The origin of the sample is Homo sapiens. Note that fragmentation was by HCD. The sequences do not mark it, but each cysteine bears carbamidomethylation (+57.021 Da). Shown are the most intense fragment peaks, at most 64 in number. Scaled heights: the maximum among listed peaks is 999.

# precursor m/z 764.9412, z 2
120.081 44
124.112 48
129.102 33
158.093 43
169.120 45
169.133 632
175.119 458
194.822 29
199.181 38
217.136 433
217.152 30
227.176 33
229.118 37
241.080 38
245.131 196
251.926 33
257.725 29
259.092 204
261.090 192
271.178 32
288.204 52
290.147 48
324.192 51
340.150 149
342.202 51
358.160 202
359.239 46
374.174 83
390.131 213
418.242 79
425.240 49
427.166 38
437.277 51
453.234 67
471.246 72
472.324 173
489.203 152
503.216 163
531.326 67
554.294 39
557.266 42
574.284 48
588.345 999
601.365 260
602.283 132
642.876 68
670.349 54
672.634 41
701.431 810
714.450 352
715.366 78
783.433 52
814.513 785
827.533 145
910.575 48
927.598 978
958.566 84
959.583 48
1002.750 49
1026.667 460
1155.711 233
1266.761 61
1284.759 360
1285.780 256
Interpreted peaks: 588.345 -> y5, 927.598 -> y8, 701.431 -> y6, 814.513 -> y7, 1026.667 -> y9, 175.119 -> y1, 217.136 -> a2, 1284.759 -> y11, 1155.711 -> y10, 390.131 -> int. MEE, 259.092 -> int. EE, 358.160 -> int. EEV, 245.131 -> b2, 261.090 -> int. ME, 503.216 -> b4, 489.203 -> int. MEEV, 340.150 -> int. EEV-H2O, 602.283 -> b5, 374.174 -> b3, 418.242 -> y3, 715.366 -> b6, 471.246 -> int. EEVL, 642.876 -> y11++, 531.326 -> y4, 342.202 -> int. EVL, 324.192 -> int. EVL-H2O, 910.575 -> y8-NH3, 290.147 -> y2, 158.093 -> y1-NH3, 241.080 -> int. EE-H2O, 199.181 -> int. LL-CO, 229.118 -> int. EV, 227.176 -> int. LL
Top hit: LMEEVLLLGLKDR (very strong)
PTMs: none | Molecular formula: C68H121N17O20S | Theoretical neutral mass: 1527.8695 Da | Error: -1.0 ppm | Explained intensity: 73% | Cleavages seen: 11 of 12 | Taxon: Homo sapiens | Order taken from the database: L1-M2